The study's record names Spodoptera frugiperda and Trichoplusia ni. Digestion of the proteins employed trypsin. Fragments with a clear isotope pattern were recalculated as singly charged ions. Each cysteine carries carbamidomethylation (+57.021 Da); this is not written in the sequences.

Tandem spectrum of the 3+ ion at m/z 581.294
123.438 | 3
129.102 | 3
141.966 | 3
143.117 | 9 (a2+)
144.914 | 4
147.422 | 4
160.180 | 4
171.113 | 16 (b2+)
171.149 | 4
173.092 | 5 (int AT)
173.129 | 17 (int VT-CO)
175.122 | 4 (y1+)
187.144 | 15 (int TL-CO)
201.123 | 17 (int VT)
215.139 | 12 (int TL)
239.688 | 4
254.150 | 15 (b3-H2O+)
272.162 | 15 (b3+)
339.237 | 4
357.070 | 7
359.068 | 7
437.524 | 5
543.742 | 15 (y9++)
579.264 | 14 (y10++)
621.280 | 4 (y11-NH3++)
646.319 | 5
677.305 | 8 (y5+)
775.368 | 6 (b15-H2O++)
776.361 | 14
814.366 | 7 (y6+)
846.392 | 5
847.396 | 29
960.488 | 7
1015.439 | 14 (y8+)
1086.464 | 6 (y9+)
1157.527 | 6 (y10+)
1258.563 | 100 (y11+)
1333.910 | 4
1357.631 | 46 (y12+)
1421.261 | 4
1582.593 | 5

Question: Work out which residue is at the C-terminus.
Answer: Arginine [R].

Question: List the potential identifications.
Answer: VATLVTAANSHDNLCR (0.99)

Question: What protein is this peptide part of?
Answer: Transcription-associated protein 1 isoform X1 (LOC118273040, A0A9R0DUG2, Spodoptera frugiperda), residues 3871 to 3886 (shared; other genes: 2).

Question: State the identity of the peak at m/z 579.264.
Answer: The peak at m/z 579.264 is y10++: the last 10 residues (AANSHDNLCR), charge 2+.

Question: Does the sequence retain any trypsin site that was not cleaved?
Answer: No.

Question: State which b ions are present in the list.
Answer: b2 and b3.